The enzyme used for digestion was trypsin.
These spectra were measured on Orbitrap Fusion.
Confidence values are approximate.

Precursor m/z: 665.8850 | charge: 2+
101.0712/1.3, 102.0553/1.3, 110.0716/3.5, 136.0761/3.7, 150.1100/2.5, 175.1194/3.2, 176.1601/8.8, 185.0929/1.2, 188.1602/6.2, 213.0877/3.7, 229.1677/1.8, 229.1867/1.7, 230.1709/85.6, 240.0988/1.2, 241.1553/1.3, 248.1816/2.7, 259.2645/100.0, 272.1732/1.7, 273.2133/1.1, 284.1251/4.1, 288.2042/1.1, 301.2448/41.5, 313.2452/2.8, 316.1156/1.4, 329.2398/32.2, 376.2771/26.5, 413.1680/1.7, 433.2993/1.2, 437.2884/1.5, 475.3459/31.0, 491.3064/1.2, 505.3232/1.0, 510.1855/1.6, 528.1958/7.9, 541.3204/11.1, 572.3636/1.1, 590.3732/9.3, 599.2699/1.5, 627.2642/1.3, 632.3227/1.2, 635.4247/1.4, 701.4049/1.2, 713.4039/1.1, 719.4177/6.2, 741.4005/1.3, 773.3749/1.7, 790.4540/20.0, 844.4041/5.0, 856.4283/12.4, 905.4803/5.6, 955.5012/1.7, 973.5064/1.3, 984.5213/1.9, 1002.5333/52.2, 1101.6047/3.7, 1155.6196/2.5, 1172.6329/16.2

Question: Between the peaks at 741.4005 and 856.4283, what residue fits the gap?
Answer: For a gap of 115.0278, the match is aspartate (D), with residue mass 115.0269.

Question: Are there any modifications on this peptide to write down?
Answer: Yes. Modification(s): a TMT 6/10/11-plex tag on the N-terminus, deamidation on N3 and a TMT 6/10/11-plex tag on K8.

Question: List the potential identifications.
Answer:
#1 [+229.1629]-VPN[+0.9840]AEDVK[+229.1629]: 0.99

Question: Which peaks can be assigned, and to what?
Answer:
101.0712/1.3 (?), 102.0553/1.3 (Imm-E), 110.0716/3.5 (?), 136.0761/3.7 (?), 150.1100/2.5 (?), 175.1194/3.2 (?), 176.1601/8.8 (?), 185.0929/1.2 (int PN[+0.9840]-CO), 188.1602/6.2 (?), 213.0877/3.7 (int PN[+0.9840]), 229.1677/1.8 (?), 229.1867/1.7 (?), 230.1709/85.6 (cleaved tag), 240.0988/1.2 (?), 241.1553/1.3 (?), 248.1816/2.7 (?), 259.2645/100.0 (?), 272.1732/1.7 (?), 273.2133/1.1 (?), 284.1251/4.1 (int PN[+0.9840]A), 288.2042/1.1 (?), 301.2448/41.5 (a1), 313.2452/2.8 (?), 316.1156/1.4 (int N[+0.9840]AE), 329.2398/32.2 (b1), 376.2771/26.5 (y1), 413.1680/1.7 (int PN[+0.9840]AE), 433.2993/1.2 (?), 437.2884/1.5 (?), 475.3459/31.0 (y2), 491.3064/1.2 (?), 505.3232/1.0 (?), 510.1855/1.6 (?), 528.1958/7.9 (int PN[+0.9840]AED), 541.3204/11.1 (b3), 572.3636/1.1 (y3-H2O), 590.3732/9.3 (y3), 599.2699/1.5 (?), 627.2642/1.3 (int PN[+0.9840]AEDV), 632.3227/1.2 (?), 635.4247/1.4 (?), 701.4049/1.2 (y4-H2O), 713.4039/1.1 (a5), 719.4177/6.2 (y4), 741.4005/1.3 (b5), 773.3749/1.7 (?), 790.4540/20.0 (y5), 844.4041/5.0 (?), 856.4283/12.4 (b6), 905.4803/5.6 (y6), 955.5012/1.7 (b7), 973.5064/1.3 (?), 984.5213/1.9 (y7-H2O), 1002.5333/52.2 (y7), 1101.6047/3.7 (?), 1155.6196/2.5 (?), 1172.6329/16.2 (?)

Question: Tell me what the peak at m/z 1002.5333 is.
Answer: You are looking at y7 at m/z 1002.5333, which corresponds to the last 7 residues (PNAEDVK), charge 1+.

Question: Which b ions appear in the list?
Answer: b1, b3, b5, b6 and b7.

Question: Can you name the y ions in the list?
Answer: y1, y2, y3, y4, y5, y6 and y7.

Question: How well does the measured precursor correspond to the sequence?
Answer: We calculate m/z 665.8846, so the error is +0.7 ppm.